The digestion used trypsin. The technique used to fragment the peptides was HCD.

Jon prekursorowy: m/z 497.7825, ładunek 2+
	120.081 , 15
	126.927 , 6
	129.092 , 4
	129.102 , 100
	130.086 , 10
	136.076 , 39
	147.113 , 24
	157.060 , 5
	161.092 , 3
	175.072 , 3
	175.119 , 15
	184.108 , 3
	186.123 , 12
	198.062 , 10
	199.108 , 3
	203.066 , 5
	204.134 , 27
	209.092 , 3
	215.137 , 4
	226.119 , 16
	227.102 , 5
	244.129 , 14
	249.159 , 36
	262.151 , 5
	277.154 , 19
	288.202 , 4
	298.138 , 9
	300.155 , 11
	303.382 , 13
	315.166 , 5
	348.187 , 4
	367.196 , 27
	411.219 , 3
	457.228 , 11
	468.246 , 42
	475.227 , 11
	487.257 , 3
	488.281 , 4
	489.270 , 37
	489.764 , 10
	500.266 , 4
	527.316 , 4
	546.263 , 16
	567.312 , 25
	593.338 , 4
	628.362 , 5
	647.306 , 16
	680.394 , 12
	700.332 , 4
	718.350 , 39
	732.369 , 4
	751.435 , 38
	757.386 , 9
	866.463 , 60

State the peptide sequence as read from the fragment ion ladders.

The 2+ precursor at m/z 497.7825 corresponds to a neutral mass of 993.550 Da.

y series | from C-terminus | start H2O + H+ (19.018):
y1 147.113: +128.095 = K
y2 204.134: +57.021 = G
y3 367.196: +163.062 = Y
y4 468.246: +101.050 = T
y5 567.312: +99.066 = V
y6 680.394: +113.082 = L/I
y7 751.435: +71.041 = A
y8 866.463: +115.028 = D
Subtracting the last y ion from MH+: 128.09 = K

Series: b; read from: N-terminus; start: a proton (1.007):
b2 244.129: +243.122 = a gap (could be D + K, or R + S, in either order)
b3 315.166: +71.037 = A
b5 527.316: +212.150 = a gap (could be L/I + V, in either order)
b6 628.362: +101.046 = T
MH+ - H2O - last b ion: 348.19 = an unassigned stretch

This spectrum was matched to KDALVTYGK, which has a computed mass of 993.549 Da. Caveat: nothing in these steps tells L from I.

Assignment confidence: high, 99%
Interpreted peaks: y1 (147.113); y2 (204.134); y3 (367.196); y4 (468.246); y5 (567.312); y6 (680.394); y7 (751.435); y8 (866.463); b2 (244.129); b3 (315.166); b5 (527.316); b6 (628.362); y1-H2O (129.102); y1-NH3 (130.086); y2-H2O (186.123); b2-H2O (226.119); b2-NH3 (227.102); b3-NH3 (298.138); b4-NH3 (411.219); precursor-NH3^2+ (489.270); DAL internal (300.155); immonium Y (136.076)